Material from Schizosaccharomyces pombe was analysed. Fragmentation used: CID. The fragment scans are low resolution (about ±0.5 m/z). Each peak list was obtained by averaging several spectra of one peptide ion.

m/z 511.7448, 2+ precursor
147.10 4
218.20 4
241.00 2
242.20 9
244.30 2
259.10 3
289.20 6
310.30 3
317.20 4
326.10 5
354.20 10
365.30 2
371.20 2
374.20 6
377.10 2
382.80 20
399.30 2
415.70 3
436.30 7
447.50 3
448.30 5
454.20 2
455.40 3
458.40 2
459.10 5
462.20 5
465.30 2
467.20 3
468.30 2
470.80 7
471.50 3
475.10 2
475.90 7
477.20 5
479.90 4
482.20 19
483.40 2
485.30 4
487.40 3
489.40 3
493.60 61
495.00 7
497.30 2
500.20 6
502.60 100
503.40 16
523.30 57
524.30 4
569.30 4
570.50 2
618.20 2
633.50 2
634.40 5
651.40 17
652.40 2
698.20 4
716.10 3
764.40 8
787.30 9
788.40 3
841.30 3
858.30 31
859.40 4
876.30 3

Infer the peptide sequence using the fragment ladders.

At charge 2+, a precursor m/z of 511.7448 gives a neutral mass of 1021.475 Da.

We read the y series from the C-terminus, starting from water plus a proton (19.018):
y1 147.10: +128.08 = K/Q
y2 218.20: +71.10 = A
y3 289.20: +71.00 = A
y4 436.30: +147.10 = perhaps F, or M(+15.99)
y5 523.30: +87.00 = S
y6 651.40: +128.10 = K/Q
y7 764.40: +113.00 = L/I
Intact peptide (MH+) less the final y ion: 258.08 = perhaps E + E

b series | from N-terminus | start H+ (1.007):
b2 259.10: +258.09 = perhaps E + E
b4 500.20: +241.10 = possibly K/Q + L/I

Result: <gap 258.09>L(K/Q)S<gap 147.10>AA(K/Q), incomplete where a mass is shown. Any L could be I.

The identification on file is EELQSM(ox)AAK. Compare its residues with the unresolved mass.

EE weighs 258.085, for the gap of 258.09.
M(ox) weighs 147.035, for the gap of 147.10.
Whole peptide: calculated 1021.475 Da, measured 1021.475.

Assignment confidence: confident
Matched peaks: y1 147.10, y2 218.20, y3 289.20, y4 436.30, y5 523.30, y6 651.40, y7 764.40, y7^2 382.80, b2 259.10, b4 500.20, y6-NH3 634.40, b3-H2O 354.20, b4-H2O 482.20, b5-H2O 569.30, b7-H2O 787.30, b8-H2O 858.30, p-H2O^2 502.60, b4-H2O 13C 483.40, y5 13C 524.30, y6 13C 652.40